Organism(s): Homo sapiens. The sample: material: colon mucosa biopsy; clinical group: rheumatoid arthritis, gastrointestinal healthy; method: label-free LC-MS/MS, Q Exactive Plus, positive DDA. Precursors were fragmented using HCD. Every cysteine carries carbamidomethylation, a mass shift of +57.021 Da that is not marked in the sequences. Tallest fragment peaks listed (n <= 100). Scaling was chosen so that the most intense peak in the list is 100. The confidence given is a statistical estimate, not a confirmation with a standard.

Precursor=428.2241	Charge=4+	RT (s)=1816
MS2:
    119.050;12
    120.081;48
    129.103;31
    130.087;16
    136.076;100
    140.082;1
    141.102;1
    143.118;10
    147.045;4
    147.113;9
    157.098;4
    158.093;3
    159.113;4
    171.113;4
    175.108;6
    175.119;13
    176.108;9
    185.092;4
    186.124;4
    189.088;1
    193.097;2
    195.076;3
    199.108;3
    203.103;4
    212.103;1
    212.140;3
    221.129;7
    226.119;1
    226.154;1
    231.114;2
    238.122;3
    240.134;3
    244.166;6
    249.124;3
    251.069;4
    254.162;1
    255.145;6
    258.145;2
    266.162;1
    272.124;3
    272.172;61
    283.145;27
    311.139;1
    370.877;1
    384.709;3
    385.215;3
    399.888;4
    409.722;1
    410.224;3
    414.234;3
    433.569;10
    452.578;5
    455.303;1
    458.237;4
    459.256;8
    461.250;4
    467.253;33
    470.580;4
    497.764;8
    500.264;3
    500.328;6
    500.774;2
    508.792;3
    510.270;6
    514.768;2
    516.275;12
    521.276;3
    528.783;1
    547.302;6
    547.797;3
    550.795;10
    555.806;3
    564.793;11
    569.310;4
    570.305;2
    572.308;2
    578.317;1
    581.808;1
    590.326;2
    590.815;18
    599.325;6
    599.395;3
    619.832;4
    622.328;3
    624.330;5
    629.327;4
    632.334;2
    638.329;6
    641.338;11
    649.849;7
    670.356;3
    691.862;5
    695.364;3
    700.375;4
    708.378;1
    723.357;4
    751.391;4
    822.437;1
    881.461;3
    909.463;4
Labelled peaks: 175.119 y1 +R; 272.172 y2 +P; 458.237 y4 +GE; 384.709 y7^2 +PGR; 555.806 y10^2 +VSR; 370.877 y10^3; 599.325 y11^2 +S; 399.888 y11^3; 649.849 y12^2 +T; 433.569 y12^3; 700.375 y13^2 +T; 467.253 y13^3; 516.275 y14^3 +F; 311.139 b2 +YF; 158.093 y1-NH3; 254.162 y2-H2O; 255.145 y2-NH3; 751.391 y7-NH3; 497.764 y9-NH3^2; 547.302 y10-NH3^2; 590.326 y11-H2O^2; 590.815 y11-NH3^2; 641.338 y12-NH3^2; 691.862 y13-NH3^2; 283.145 a2; 175.108 internal TT-CO; 185.092 internal TT-H2O; 189.088 internal TS; 203.103 internal TT; 221.129 internal FT-CO; 231.114 internal FT-H2O; 249.124 internal FT; 120.081 imm F; 136.076 imm Y
Interpretation: YFTTSVSRPGRGEPR
Confidence in the match: 99%
Modifications: none
Chemical formula: C74H116N24O23
Calculated monoisotopic mass: 1708.8645 Da
Share of listed intensity explained: 60%
Bond coverage: 9 of 14